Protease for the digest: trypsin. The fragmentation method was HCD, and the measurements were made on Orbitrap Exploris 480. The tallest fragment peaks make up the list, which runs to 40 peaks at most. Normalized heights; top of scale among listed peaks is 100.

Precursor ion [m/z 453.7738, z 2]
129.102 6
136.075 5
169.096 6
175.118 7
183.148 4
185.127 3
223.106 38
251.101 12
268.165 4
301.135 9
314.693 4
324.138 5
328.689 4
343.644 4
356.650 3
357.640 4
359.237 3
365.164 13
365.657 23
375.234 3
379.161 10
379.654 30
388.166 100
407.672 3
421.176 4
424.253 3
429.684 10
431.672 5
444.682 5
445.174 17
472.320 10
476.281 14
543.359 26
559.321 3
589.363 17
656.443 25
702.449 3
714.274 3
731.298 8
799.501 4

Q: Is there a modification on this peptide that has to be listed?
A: No reportable modification.

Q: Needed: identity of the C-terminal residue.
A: Arginine (R).

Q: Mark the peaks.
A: 175.118 [y1 +R], 359.237 [y3 +AL], 472.320 [y4 +L], 543.359 [y5 +A], 656.443 [y6 +I], 251.101 [b2 +SY], 223.106 [a2], 136.075 [imm Y]

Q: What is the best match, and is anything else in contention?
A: SYIALALR - near certain